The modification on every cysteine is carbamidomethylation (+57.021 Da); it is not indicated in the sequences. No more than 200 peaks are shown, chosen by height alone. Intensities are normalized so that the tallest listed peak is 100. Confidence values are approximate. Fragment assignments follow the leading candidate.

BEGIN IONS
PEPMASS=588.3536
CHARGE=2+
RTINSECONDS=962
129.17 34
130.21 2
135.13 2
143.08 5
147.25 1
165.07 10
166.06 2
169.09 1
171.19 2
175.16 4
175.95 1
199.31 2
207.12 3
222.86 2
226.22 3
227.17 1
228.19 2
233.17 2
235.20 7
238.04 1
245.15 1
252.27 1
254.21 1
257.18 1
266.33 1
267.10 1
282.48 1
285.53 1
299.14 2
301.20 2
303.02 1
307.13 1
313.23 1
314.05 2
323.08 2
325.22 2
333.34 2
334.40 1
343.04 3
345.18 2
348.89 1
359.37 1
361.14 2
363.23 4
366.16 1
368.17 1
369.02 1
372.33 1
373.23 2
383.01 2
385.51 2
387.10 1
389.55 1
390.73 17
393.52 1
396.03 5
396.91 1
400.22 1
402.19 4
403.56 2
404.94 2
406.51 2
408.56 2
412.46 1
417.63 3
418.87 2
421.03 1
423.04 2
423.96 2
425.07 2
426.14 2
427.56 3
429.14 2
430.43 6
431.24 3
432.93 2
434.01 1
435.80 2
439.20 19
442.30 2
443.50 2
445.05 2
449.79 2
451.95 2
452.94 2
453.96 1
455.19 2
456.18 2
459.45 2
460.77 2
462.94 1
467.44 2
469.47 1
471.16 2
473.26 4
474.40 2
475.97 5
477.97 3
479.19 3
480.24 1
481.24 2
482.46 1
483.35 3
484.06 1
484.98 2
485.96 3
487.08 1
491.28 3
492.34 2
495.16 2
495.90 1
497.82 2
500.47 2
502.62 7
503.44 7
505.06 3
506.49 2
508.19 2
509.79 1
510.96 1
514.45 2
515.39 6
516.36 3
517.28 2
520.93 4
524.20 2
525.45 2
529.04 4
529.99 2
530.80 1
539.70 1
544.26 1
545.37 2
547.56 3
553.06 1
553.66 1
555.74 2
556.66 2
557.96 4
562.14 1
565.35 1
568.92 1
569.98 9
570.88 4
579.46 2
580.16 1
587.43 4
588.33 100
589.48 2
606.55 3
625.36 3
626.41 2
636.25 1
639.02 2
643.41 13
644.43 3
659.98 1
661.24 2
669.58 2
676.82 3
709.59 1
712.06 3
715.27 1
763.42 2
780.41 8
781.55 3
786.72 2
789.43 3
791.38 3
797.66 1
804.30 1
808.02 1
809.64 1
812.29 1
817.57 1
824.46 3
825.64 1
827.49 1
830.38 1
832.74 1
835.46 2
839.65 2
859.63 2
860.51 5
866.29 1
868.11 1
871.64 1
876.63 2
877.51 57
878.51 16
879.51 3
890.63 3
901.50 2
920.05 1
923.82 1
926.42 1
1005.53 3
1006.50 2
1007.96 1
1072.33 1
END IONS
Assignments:
y1 +R 175.16
y5 515.39
y6 +Q 643.41
y7 +H 780.41
y7^2+ 390.73
y8 +P 877.51
y8^2+ 439.20
b2 +AV 171.19
a2 143.08
y7 isotope 781.55
y8 isotope 878.51
Candidate sequences:
* AVKPHQIGGIR	0.99
Mods: none | Calculated monoisotopic mass: 1174.6935 Da | Error: -0.7 ppm | Cleavages seen: 6 of 10 | Protein match: Helicase ARIP4 (RAD54L2, Q9Y4B4) | Species: Homo sapiens | Precursor neutral mass: 1174.693 Da | Order not shown by the fragments: A1-V2, I7-I10

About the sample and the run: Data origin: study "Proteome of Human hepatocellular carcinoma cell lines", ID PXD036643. The material is from Homo sapiens. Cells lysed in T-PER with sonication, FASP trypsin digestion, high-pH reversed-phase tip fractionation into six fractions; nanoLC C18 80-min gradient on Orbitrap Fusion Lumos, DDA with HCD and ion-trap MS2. Experimental condition: run type: fraction series; strain: HCCLM3; material: cultured cells; health: hepatocellular carcinoma; medium: DMEM with 10% fetal bovine serum; extract: whole-cell lysate tryptic peptides, high-pH reversed-phase fractionated; fraction: 5. The proteins were cleaved with trypsin. Peptide fragmentation: HCD. Expect fragment mass errors of up to 0.5 m/z.